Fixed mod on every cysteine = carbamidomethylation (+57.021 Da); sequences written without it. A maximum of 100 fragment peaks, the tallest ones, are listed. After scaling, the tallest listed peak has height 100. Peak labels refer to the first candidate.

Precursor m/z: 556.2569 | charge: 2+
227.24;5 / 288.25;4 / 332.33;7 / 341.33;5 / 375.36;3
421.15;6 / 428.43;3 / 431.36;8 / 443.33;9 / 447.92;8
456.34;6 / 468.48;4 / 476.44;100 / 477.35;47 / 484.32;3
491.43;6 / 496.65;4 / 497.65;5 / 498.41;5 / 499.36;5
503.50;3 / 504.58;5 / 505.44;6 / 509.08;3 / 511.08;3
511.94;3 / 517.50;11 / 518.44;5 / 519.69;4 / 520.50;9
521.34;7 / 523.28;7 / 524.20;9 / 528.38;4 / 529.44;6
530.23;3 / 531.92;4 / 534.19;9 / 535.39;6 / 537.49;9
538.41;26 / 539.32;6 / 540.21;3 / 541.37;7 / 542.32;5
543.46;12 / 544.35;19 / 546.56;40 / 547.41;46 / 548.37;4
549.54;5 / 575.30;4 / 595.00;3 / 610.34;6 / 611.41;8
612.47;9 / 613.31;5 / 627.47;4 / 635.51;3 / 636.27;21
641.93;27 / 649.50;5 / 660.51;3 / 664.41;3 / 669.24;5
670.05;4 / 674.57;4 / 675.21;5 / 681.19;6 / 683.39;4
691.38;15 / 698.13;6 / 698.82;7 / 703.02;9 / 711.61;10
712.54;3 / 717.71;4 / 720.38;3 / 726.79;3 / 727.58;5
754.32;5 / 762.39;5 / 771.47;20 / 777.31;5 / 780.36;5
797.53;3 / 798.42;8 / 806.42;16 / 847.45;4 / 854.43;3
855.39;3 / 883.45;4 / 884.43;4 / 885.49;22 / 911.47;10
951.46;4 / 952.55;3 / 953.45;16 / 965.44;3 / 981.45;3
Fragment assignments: 332.33 (y3), 431.36 (y4), 691.38 (y6), 806.42 (y7), 953.45 (y8), 421.15 (b4), 681.19 (b6), 780.36 (b7), 965.44 (b9), 288.25 (b3-H2O), 534.19 (b5-H2O), 762.39 (b7-H2O), 524.20 (a5), 547.41 (prec-H2O^2)
Potential peptides:
1. ASFDMEVNAK - 99%
Modified residues: none
Elemental formula: C47H74N12O17S
Calculated mass: 1110.5016 Da
Mass error: -2.1 ppm
Observed mass: 1110.499 Da

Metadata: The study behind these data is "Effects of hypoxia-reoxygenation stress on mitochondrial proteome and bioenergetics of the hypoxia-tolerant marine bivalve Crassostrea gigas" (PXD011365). Sample source (organism): Magallana gigas. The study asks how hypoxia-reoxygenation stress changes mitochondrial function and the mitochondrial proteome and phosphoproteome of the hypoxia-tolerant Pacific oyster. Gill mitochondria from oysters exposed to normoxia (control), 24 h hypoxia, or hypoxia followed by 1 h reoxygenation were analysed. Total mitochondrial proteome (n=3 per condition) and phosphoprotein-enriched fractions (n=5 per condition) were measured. The sample: material: gill mitochondria; extract: phosphoprotein-enriched mitochondrial proteins. Proteins were subjected to digestion with trypsin. Expect fragment mass errors of up to 0.5 m/z.